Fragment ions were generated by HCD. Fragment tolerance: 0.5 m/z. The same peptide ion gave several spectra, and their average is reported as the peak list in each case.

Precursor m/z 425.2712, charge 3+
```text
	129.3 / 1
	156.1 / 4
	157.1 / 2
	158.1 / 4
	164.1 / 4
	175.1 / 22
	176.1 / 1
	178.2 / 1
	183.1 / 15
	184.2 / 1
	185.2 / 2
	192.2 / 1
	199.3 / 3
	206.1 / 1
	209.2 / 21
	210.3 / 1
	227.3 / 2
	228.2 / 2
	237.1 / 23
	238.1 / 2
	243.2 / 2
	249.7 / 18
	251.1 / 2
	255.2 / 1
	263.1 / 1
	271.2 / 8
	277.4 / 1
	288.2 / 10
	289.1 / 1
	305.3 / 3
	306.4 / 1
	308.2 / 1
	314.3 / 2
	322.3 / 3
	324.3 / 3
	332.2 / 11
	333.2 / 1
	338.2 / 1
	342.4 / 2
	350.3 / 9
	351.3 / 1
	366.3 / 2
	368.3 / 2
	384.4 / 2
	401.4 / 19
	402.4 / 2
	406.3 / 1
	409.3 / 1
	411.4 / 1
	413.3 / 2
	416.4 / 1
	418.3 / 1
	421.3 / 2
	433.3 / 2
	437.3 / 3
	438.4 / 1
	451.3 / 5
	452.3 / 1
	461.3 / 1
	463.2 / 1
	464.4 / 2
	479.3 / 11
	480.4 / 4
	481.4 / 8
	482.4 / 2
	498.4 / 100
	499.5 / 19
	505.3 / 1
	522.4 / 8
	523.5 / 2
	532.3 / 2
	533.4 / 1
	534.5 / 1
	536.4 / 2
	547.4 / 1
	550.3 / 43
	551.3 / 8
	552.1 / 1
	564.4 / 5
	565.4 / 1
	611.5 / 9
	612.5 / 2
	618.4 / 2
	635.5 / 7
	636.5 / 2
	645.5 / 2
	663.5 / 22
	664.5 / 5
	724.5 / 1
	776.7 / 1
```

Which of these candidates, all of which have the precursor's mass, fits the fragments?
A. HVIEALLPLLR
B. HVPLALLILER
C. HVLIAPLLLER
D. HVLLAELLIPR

It is A, HVIEALLPLLR. In terms of matched b and y ions, the counts are 17 for A, 5 for B, 9 for C and 14 for D.

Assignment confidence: 99%
Annotation:
158.1	y1-NH3+
175.1	y1+
209.2	a2+
237.1	b2+
249.7	y4++
271.2	y2-NH3+
288.2	y2+
322.3	a3+
332.2	b6++ or b3-H2O+
350.3	b3+
351.3	b3+ isotope
401.4	y3+
402.4	y3+ isotope
437.3	b8++
479.3	b4+
481.4	y4-NH3+
482.4	y4-NH3+ isotope
498.4	y4+
499.5	y4+ isotope
550.3	b5+ or b10++
611.5	y5+
612.5	y5+ isotope
663.5	b6+
664.5	b6+ isotope